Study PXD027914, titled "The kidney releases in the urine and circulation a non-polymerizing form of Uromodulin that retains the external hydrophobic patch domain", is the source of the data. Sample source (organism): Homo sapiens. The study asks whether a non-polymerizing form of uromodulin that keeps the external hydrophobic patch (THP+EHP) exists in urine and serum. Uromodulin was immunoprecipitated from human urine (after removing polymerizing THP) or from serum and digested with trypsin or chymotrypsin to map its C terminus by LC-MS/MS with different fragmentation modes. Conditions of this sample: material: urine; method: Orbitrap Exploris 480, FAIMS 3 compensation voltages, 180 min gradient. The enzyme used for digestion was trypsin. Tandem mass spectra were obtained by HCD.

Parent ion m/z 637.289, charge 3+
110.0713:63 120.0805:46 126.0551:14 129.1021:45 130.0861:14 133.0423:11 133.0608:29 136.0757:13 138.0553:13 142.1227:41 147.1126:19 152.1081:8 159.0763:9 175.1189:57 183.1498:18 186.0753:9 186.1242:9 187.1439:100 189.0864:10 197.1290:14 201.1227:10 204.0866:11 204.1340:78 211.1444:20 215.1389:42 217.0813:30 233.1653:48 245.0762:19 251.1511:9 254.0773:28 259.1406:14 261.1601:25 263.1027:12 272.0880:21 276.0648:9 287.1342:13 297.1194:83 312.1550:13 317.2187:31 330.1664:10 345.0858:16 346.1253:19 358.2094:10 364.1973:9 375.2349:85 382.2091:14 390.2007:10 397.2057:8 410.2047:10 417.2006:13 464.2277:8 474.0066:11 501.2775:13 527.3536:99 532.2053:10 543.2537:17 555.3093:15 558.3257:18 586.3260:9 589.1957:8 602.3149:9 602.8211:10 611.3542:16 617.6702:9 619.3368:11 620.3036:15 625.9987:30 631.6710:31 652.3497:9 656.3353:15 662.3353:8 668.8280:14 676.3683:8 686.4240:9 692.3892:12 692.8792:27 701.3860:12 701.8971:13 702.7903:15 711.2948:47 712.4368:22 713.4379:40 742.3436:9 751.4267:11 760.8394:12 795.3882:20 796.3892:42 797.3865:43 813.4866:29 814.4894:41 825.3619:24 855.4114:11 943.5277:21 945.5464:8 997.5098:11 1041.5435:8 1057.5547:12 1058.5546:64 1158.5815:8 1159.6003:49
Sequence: FIEVPC[+57.0215]SEDYDSHRR (high, 99%)
Modifications: carbamidomethylation on C6; Monoisotopic mass: 1908.8425 Da; Matched intensity: 19%; Cleavages seen: 7 of 14; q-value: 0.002; From protein: 2-oxoglutarate and iron-dependent oxygenase domain-containing protein 3 (OGFOD3, Q6PK18); Taxon: Homo sapiens; Stretches of unproven order: F1-I2, C6-D9, Y10-D11, S12-R14
What each peak is: 110.0713 [H immonium] | 120.0805 [F immonium] | 133.0423 [C(cam) immonium] | 136.0757 [Y immonium] | 175.1189 [y1] | 233.1653 [a2] | 261.1601 [b2] | 390.2007 [b3] | 417.2006 [y6++] | 555.3093 [y4] | 558.3257 [a5] | 586.3260 [b5] | 702.7903 [y11-NH3++] | 711.2948 [y11++] | 760.8394 [y12++] | 825.3619 [y13++]